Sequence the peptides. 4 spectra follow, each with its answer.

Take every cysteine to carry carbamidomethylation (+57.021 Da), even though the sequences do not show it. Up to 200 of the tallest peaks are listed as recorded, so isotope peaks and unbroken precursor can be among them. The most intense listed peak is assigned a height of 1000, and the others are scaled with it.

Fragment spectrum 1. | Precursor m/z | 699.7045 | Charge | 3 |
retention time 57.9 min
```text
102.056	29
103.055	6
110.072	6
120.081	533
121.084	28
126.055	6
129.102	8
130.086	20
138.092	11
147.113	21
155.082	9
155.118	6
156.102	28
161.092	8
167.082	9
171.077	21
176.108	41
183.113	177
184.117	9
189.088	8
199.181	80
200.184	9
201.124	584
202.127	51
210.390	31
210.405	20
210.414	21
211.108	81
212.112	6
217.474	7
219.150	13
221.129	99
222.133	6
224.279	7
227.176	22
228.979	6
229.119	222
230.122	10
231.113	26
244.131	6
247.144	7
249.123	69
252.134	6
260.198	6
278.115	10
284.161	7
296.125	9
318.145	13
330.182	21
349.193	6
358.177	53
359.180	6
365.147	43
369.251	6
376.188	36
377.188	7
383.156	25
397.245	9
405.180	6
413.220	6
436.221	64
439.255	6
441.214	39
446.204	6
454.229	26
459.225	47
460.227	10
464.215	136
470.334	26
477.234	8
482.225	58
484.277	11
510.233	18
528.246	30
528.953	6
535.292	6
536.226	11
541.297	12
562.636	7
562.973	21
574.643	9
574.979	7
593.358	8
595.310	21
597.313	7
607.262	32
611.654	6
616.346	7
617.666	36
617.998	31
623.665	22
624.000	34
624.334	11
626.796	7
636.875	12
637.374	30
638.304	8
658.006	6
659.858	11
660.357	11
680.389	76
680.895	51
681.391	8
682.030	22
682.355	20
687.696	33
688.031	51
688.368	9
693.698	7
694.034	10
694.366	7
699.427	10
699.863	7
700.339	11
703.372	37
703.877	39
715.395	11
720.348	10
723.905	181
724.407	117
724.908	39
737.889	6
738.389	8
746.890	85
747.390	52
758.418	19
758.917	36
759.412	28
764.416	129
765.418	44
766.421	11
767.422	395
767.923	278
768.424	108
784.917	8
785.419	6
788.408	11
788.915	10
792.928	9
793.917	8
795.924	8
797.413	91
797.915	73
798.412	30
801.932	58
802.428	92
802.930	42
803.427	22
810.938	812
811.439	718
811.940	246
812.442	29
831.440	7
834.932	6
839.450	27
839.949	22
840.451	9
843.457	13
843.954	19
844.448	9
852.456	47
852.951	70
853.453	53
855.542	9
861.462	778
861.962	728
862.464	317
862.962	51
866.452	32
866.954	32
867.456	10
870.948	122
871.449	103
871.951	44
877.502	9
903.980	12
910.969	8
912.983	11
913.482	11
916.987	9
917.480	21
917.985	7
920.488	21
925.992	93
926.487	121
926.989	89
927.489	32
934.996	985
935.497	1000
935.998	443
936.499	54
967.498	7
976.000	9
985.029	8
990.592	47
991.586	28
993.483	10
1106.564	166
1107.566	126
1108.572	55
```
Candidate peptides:
1. EVFTSSSSSSSRQTRPILK 0.99
Modifications: none
Protein match: Keratin, type I cytoskeletal 16 (KRT16, P08779)
Marked peaks: 147.113 [y1]; 260.198 [y2]; 470.334 [y4]; 855.542 [y7]; 593.358 [y10(2+)]; 636.875 [y11(2+)]; 680.389 [y12(2+)]; 723.905 [y13(2+)]; 767.422 [y14(2+)]; 810.938 [y15(2+)]; 861.462 [y16(2+)]; 574.643 [y16(3+)]; 934.996 [y17(2+)]; 623.665 [y17(3+)]; 229.119 [b2]; 376.188 [b3]; 477.234 [b4]; 976.000 [b18(2+)]; 129.102 [y1-H2O]; 130.086 [y1-NH3]; 715.395 [y13-NH3(2+)]; 758.418 [y14-H2O(2+)]; 801.932 [y15-H2O(2+)]; 802.428 [y15-NH3(2+)]; 852.456 [y16-H2O(2+)]; 852.951 [y16-NH3(2+)]; 925.992 [y17-H2O(2+)]; 926.487 [y17-NH3(2+)]; 211.108 [b2-H2O]; 358.177 [b3-H2O]; 459.225 [b4-H2O]; 102.056 [a1]; 201.124 [a2]; 693.698 [p-H2O(3+)]; 694.034 [p-NH3(3+)]; 161.092 [internal-TS-CO]; 171.077 [internal-TS-H2O]; 189.088 [internal-TS]; 199.181 [internal-IL-CO]; 219.150 [internal-VF-CO]; 221.129 [internal-FT-CO]; 227.176 [internal-IL]; 231.113 [internal-FT-H2O]; 247.144 [internal-VF]; 249.123 [internal-FT]; 120.081 [imm F]; 121.084 [imm F+i]; 200.184 [internal-IL-CO+i]; 202.127 [a2+i]; 212.112 [b2-H2O+i]; 222.133 [internal-FT-CO+i]; 230.122 [b2+i]; 359.180 [b3-H2O+i]; 377.188 [b3+i]; 460.227 [b4-H2O+i]; 574.979 [y16(3+)+i]; 624.000 [y17(3+)+i]; 624.334 [y17(3+)+2i]; 680.895 [y12(2+)+i]; 681.391 [y12(2+)+2i]; 694.366 [p-NH3(3+)+i]; 724.407 [y13(2+)+i]; 724.908 [y13(2+)+2i]; 767.923 [y14(2+)+i]; 768.424 [y14(2+)+2i]; 802.930 [y15-NH3(2+)+i]; 803.427 [y15-NH3(2+)+2i]; 811.439 [y15(2+)+i]; 811.940 [y15(2+)+2i]; 812.442 [y15(2+)+3i]; 853.453 [y16-NH3(2+)+i]; 861.962 [y16(2+)+i]; 862.464 [y16(2+)+2i]; 862.962 [y16(2+)+3i]; 926.989 [y17-NH3(2+)+i]; 927.489 [y17-NH3(2+)+2i]; 935.497 [y17(2+)+i]; 935.998 [y17(2+)+2i]; 936.499 [y17(2+)+3i]

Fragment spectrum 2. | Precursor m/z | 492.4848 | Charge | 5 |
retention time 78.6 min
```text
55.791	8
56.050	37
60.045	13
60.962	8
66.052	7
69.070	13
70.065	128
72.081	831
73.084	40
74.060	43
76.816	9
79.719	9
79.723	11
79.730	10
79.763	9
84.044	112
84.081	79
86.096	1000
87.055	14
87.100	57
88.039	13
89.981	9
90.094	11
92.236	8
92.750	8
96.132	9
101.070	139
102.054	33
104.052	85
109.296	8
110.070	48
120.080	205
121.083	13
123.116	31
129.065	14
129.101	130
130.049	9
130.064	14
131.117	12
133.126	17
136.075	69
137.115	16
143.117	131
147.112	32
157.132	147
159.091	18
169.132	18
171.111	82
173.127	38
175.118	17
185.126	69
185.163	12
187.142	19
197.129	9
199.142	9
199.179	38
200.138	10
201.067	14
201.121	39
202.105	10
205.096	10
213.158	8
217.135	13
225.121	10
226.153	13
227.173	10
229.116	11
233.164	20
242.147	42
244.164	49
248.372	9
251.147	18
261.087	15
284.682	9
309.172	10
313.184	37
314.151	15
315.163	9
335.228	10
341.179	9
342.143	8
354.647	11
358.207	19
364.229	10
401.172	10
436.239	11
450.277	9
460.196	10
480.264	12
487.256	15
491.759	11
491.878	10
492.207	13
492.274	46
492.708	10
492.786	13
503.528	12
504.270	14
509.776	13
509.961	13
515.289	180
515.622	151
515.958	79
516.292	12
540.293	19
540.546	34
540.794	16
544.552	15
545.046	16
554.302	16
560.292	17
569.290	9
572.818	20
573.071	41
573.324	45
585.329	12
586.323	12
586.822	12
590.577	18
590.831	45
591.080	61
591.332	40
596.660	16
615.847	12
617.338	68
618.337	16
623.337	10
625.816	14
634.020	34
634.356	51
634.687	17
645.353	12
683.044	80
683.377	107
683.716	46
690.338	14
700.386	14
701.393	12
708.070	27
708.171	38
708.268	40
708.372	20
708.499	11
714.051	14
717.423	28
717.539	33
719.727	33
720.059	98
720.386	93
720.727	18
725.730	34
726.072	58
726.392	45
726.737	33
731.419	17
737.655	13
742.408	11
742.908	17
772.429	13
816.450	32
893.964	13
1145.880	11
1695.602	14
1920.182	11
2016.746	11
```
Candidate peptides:
1. VAIQFLKDIRESVTQIMKNPK 0.99
Modifications: none
Protein match: Sphingosine-1-phosphate lyase 1 (SGPL1, O95470)
Marked peaks: 147.112 [y1]; 74.060 [y1(2+)]; 244.164 [y2]; 358.207 [y3]; 617.338 [y5]; 309.172 [y5(2+)]; 480.264 [y8(2+)]; 573.324 [y10(2+)]; 772.429 [y13(2+)]; 515.289 [y13(3+)]; 634.020 [y16(3+)]; 683.044 [y17(3+)]; 725.730 [y18(3+)]; 171.111 [b2]; 129.101 [y1-H2O]; 226.153 [y2-H2O]; 341.179 [y3-NH3]; 143.117 [a2]; 157.132 [internal-AI-CO]; 173.127 [internal-VT-CO]; 185.126 [internal-AI]; 201.121 [internal-VT]; 229.116 [internal-DI]; 242.147 [internal-IQ]; 313.184 [internal-AIQ]; 60.045 [imm S]; 70.065 [imm P]; 72.081 [imm V]; 84.044 [imm E-H2O]; 84.081 [imm K-NH3]; 86.096 [imm L/I]; 87.055 [imm N]; 88.039 [imm D]; 101.070 [imm Q]; 102.054 [imm E]; 104.052 [imm M]; 120.080 [imm F]; 73.084 [imm V+i]; 87.100 [imm L/I+i]; 121.083 [imm F+i]; 515.622 [y13(3+)+i]; 515.958 [y13(3+)+2i]; 516.292 [y13(3+)+3i]; 618.337 [y5+i]; 634.356 [y16(3+)+i]; 634.687 [y16(3+)+2i]; 683.377 [y17(3+)+i]; 683.716 [y17(3+)+2i]

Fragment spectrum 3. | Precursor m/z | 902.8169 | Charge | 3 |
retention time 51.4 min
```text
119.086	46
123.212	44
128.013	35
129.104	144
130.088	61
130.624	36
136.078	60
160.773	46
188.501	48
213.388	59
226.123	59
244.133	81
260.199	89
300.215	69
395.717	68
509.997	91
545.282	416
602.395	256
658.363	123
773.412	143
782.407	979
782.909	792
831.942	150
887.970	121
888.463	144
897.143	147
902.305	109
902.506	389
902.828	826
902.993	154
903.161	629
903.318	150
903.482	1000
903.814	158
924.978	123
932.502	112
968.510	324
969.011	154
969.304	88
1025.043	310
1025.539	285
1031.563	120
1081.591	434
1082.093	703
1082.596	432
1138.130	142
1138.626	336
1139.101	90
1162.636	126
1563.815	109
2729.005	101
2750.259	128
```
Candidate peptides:
1. GMDKILLSSGRDASLMVTNDGATILK 0.90
Modifications: none
Protein match: T-complex protein 1 subunit beta (CCT2, P78371)
Marked peaks: 260.199 [y2]; 602.395 [y6]; 932.502 [y9]; 1031.563 [y10]; 1162.636 [y11]; 924.978 [y18(2+)]; 968.510 [y19(2+)]; 1025.043 [y20(2+)]; 1081.591 [y21(2+)]; 1138.130 [y22(2+)]; 545.282 [b5]; 658.363 [b6]; 887.970 [b17(2+)]; 129.104 [y1-H2O]; 130.088 [y1-NH3]; 897.143 [p-NH3(3+)]; 244.133 [internal-DK]; 969.011 [y19(2+)+i]; 1025.539 [y20(2+)+i]; 1082.093 [y21(2+)+i]; 1082.596 [y21(2+)+2i]; 1138.626 [y22(2+)+i]

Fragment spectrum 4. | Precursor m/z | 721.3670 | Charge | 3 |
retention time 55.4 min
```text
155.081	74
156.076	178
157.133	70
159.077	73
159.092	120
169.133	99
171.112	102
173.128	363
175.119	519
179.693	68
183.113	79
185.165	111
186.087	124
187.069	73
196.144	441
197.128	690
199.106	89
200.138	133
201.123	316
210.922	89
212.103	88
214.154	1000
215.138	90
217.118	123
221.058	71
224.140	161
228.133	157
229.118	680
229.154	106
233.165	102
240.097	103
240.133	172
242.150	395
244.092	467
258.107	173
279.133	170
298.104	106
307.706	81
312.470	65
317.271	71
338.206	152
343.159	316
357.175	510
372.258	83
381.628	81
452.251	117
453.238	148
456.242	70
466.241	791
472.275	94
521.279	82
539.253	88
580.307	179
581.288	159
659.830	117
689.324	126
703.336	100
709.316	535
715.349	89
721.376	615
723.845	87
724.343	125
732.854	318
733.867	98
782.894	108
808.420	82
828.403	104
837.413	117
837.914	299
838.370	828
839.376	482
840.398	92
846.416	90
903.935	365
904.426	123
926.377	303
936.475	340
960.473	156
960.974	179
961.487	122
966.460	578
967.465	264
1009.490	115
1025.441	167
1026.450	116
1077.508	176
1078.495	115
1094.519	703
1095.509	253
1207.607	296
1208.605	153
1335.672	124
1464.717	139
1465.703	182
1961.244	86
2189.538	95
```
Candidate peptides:
1. QLLDQVEQIQKEQDYQR via the M+1 peak 0.90
Modifications: none
Protein match: Transmembrane emp24 domain-containing protein 4 (TMED4, Q7Z7H5)
Marked peaks: 175.119 [y1]; 466.241 [y3]; 709.316 [y5]; 838.370 [y6]; 966.460 [y7]; 1094.519 [y8]; 1207.607 [y9]; 1335.672 [y10]; 1464.717 [y11]; 732.854 [y11(2+)]; 846.416 [y13(2+)]; 903.935 [y14(2+)]; 960.473 [y15(2+)]; 242.150 [b2]; 1077.508 [y8-NH3]; 539.253 [y8-NH3(2+)]; 659.830 [y10-NH3(2+)]; 723.845 [y11-H2O(2+)]; 724.343 [y11-NH3(2+)]; 837.413 [y13-H2O(2+)]; 837.914 [y13-NH3(2+)]; 224.140 [b2-H2O]; 338.206 [b3-NH3]; 452.251 [b4-H2O]; 453.238 [b4-NH3]; 580.307 [b5-H2O]; 581.288 [b5-NH3]; 808.420 [b7-H2O]; 936.475 [b8-H2O]; 214.154 [a2]; 715.349 [p-NH3(3+)]; 200.138 [internal-QV-CO]; 201.123 [internal-LD-CO]; 228.133 [internal-QV]; 229.118 [internal-LD]; 240.097 [internal-EQ-H2O]; 244.092 [internal-DQ]; 258.107 [internal-EQ]; 343.159 [internal-DQV]; 357.175 [internal-LDQ]; 456.242 [internal-LDQV]; 839.376 [y6+i]; 960.974 [y15(2+)+i]; 967.465 [y7+i]; 1208.605 [y9+i]

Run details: Taxonomy: Homo sapiens. Digestion enzyme: trypsin. The peptide ions were fragmented by HCD.